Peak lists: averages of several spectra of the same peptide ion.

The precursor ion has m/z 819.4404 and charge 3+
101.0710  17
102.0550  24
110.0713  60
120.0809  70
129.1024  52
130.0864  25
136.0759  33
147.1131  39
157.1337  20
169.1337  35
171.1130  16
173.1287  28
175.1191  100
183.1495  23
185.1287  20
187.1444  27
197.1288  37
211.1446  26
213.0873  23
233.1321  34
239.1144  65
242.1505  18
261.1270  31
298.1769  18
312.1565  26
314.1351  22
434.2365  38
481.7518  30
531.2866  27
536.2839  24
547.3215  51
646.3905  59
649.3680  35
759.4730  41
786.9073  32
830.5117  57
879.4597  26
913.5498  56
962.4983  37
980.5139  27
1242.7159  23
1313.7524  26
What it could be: {"HTPTVLTETVADTLM(ox)ALVLSTAR": "99%"}
Mods: oxidation on M15; Chemical formula: C106H182N28O36S; Calculated mass: 2455.2992 Da; Share of listed intensity explained: 64%; Source protein: Glyoxylate/hydroxypyruvate reductase B (ghrB, P37666); Position in protein: 94-116; Order not shown by the fragments: H1-T2, P3-V5, T7-E8, V10-M15, S20-A22
Explained peaks: {"102.0550": "Imm-E", "110.0713": "Imm-H", "157.1337": "int. AL-CO", "171.1130": "int. VA", "175.1191": "y1", "185.1287": "int. AL", "233.1321": "int. LM(ox)-CO", "239.1144": "b2", "261.1270": "int. LM(ox)", "298.1769": "int. PTV", "434.2365": "y4", "481.7518": "b9-H2O 2+", "531.2866": "b10-H2O 2+", "536.2839": "b5", "547.3215": "y5", "646.3905": "y6", "649.3680": "b6", "759.4730": "y7", "830.5117": "y8", "879.4597": "b8", "913.5498": "y9-CH4SO", "962.4983": "b9-H2O", "980.5139": "b9", "1242.7159": "y12-CH4SO", "1313.7524": "y13-CH4SO"}

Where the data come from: Sample source (organism): Escherichia coli. Frag. method: HCD.